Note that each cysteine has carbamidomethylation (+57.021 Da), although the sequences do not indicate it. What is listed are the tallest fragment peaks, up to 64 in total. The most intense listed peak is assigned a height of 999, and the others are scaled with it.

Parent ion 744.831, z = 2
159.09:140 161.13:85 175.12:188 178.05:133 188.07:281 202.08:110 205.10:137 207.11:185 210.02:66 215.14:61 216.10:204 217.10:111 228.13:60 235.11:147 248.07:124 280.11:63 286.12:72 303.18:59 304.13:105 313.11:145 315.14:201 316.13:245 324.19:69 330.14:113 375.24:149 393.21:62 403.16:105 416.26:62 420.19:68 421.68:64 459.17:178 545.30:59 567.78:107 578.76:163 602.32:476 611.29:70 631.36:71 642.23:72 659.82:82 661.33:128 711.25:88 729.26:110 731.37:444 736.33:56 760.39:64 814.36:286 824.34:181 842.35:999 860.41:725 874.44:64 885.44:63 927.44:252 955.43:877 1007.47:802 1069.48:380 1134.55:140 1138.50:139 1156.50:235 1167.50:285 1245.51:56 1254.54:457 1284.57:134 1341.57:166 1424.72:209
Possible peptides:
  FSSCFEEGELQR (90%)
Formula: C63H93N17O23S; Explained intensity: 35%; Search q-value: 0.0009; Taxon: Mus musculus; Specificity: one end was not made by the enzyme
Marked peaks:
159.09 140 none
161.13 85 none
175.12 188 y1
178.05 133 none
188.07 281 none
202.08 110 none
205.10 137 none
207.11 185 a2
210.02 66 none
215.14 61 none
216.10 204 none
217.10 111 b2-H2O
228.13 60 none
235.11 147 b2
248.07 124 none
280.11 63 none
286.12 72 none
303.18 59 y2
304.13 105 b3-H2O
313.11 145 none
315.14 201 none
316.13 245 none
324.19 69 none
330.14 113 none
375.24 149 none
393.21 62 none
403.16 105 none
416.26 62 y3
420.19 68 none
421.68 64 none
459.17 178 none
545.30 59 y4
567.78 107 none
578.76 163 none
602.32 476 y5
611.29 70 none
631.36 71 none
642.23 72 none
659.82 82 none
661.33 128 none
711.25 88 none
729.26 110 none
731.37 444 y6
736.33 56 none
760.39 64 none
814.36 286 none
824.34 181 none
842.35 999 none
860.41 725 y7
874.44 64 none
885.44 63 none
927.44 252 none
955.43 877 none
1007.47 802 y8
1069.48 380 none
1134.55 140 none
1138.50 139 none
1156.50 235 none
1167.50 285 y9
1245.51 56 none
1254.54 457 y10
1284.57 134 none
1341.57 166 y11
1424.72 209 none

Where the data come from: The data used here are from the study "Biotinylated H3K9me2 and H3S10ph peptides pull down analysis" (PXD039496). The sample is from Mus musculus. Recorded for this sample: strain: EGFP-SSC cell line; material: spermatogonial stem cell lysate; treatment: H3S10ph peptide bait; time: 48 h differentiation co-culture; extract: biotin-streptavidin peptide pull-down, on-bead digest. enzyme=trypsin. The peptides were measured on Orbitrap Fusion Lumos. Fragment peaks have been charge-reduced to 1+ wherever their charge could be determined.